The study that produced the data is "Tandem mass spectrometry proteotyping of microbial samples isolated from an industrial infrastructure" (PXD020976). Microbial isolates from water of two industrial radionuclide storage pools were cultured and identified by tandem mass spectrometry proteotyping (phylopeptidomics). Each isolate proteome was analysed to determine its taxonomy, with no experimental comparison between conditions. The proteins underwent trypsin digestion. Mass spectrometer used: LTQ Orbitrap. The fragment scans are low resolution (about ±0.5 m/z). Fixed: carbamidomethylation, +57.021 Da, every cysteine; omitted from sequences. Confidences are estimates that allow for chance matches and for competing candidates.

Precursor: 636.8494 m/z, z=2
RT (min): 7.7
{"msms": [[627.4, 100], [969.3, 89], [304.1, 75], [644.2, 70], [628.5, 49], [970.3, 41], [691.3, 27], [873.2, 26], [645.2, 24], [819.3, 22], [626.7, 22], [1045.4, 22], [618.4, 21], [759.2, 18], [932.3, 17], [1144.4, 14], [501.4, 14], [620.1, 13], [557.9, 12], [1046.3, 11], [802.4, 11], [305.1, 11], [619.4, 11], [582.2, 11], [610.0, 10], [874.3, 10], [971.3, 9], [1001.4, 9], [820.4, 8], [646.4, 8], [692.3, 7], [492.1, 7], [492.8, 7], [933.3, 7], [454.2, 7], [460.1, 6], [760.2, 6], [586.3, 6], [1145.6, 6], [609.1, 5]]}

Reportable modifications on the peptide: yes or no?
Negative.

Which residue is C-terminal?
It is arginine (R).

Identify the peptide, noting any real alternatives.
KVLIQGNTDER 99%

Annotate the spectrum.
- 304.1: y(2)
- 454.2: b(4)
- 582.2: b(5)
- 627.4: p-H2O²⁺
- 691.3: y(6)
- 692.3: y(6) 13C
- 819.3: y(7)
- 820.4: y(7) 13C
- 932.3: y(8)
- 933.3: y(8) 13C
- 969.3: b(9)
- 970.3: b(9) 13C
- 1045.4: y(9)
- 1046.3: y(9) 13C
- 1144.4: y(10)
- 1145.6: y(10) 13C

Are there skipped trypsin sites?
1 missed, following K1.

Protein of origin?
Peptidoglycan-associated lipoprotein (pal, A0A2N4TX27, Ralstonia pickettii), residues 102 to 112.

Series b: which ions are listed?
b4, b5 and b9.

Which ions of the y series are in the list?
y2, y6, y7, y8, y9 and y10.